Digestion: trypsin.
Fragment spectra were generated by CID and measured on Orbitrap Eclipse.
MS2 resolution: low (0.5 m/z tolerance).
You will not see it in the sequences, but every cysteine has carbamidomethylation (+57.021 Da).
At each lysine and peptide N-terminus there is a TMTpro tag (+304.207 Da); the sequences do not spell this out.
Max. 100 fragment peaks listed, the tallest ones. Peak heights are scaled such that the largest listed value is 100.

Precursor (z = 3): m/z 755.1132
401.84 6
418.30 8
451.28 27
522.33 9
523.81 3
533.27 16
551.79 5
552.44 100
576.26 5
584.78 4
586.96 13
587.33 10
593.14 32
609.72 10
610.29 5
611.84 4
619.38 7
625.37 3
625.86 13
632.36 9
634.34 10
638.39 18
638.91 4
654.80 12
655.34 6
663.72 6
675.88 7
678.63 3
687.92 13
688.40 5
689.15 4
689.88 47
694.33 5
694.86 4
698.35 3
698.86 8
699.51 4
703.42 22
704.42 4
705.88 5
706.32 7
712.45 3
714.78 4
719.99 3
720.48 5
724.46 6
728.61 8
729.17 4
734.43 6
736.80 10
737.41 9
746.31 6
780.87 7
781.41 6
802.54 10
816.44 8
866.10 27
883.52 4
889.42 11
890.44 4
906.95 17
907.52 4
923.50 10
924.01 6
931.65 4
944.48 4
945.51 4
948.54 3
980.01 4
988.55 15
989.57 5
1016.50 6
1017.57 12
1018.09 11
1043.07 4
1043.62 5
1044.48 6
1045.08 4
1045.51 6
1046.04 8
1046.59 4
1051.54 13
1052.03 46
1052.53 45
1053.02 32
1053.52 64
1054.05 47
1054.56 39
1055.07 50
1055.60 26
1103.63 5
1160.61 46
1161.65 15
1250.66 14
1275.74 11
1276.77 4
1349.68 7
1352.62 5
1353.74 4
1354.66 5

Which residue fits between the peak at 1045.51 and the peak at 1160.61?
A gap of 115.10 fits aspartate (D), residue mass 115.03.

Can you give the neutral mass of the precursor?
2262.318 Da. Working: subtract the proton mass 1.00728 from the m/z, then multiply by 3.

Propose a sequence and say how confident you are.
{"LDVAWVGDGYKK": "99%"}

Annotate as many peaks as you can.
418.30: b1, 451.28: y1, 533.27: b2, 552.44: y4^2, 609.72: b9^2 or y5^2, 632.36: b3, 638.39: y6^2, 687.92: y7^2, 703.42: b4, 704.42: b4 iso1, 816.44: y9^2, 866.10: y10^2, 883.52: y2, 889.42: b5, 890.44: b5 iso1, 906.95: b11^2, 923.50: y11^2, 988.55: b6, 989.57: b6 iso1, 1045.51: b7, 1103.63: y4, 1160.61: b8, 1161.65: b8 iso1, 1275.74: y6, 1276.77: y6 iso1

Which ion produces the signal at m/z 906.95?
The ion at m/z 906.95 is b11^2, corresponding to the first 11 residues (LDVAWVGDGYK), charge 2+.

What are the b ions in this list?
b1, b2, b3, b4, b5, b6, b7, b8 and b11.

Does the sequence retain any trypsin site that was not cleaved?
The number of missed sites is 1: after K11.